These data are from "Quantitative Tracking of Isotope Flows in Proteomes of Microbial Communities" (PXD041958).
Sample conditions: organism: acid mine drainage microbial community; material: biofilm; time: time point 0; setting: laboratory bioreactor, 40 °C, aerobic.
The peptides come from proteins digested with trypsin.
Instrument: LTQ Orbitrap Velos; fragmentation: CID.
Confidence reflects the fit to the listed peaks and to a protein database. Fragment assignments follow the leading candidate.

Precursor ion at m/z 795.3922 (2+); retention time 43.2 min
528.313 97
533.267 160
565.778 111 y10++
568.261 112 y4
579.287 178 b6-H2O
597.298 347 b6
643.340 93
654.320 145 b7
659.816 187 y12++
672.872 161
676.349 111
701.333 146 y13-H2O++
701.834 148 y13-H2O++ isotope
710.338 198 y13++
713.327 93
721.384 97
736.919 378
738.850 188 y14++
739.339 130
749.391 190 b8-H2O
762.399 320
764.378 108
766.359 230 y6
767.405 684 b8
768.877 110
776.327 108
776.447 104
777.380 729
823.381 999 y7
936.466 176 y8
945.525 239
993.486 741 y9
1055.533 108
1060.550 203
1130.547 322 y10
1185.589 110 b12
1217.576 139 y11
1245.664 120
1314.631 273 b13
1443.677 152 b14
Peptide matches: {"IGTTSHGIGPTYEEK": 0.99}
Chemical formula: C69H108N18O25; Share of listed intensity explained: 62%; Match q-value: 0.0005